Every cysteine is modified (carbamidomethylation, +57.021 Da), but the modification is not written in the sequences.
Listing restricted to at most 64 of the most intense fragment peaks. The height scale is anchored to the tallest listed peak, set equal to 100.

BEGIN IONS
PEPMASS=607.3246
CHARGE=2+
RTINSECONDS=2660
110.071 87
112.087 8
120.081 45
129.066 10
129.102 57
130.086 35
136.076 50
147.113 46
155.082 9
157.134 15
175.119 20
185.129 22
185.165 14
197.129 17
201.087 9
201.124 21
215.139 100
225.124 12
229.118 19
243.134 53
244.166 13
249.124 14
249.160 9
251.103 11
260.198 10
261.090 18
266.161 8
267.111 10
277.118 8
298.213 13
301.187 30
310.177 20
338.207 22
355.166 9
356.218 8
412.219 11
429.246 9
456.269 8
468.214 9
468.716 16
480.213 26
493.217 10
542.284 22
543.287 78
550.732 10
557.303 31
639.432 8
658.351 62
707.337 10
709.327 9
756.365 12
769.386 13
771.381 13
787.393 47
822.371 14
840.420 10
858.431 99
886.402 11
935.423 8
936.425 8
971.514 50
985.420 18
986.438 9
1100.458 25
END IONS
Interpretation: EIIAETGAQGPK (confidence 0.99)
Formula: C52H88N14O19; Precursor error: -0.3 ppm; Intensity explained: 52%; Protein: GatB/YqeY domain-containing protein (GQ588_03295, A0A857DHP2); Organism: Dehalobacter restrictus; Measured neutral mass: 1212.635 Da
Fragment annotation:
129.07	internal GA
129.10	y1-H2O
130.09	y1-NH3
147.11	y1
155.08	internal GP
157.13	internal IA-CO
185.13	internal IA
201.09	internal AE
215.14	a2
225.12	b2-H2O
243.13	b2
244.17	y2
298.21	internal IIA
301.19	y3
338.21	b3-H2O
356.22	b3
412.22	y4-NH3
429.25	y4
557.30	y6
658.35	y7
769.39	y8-H2O
787.39	y8
840.42	y9-H2O
858.43	y9
971.51	y10

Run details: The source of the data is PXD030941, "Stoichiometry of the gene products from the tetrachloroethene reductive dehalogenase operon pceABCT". Species: Dehalobacter restrictus. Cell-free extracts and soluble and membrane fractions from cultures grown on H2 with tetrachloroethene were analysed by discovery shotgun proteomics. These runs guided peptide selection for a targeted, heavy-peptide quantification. For digestion, trypsin was used. Instrument used: Orbitrap Exploris 480. Fragmentation used: HCD.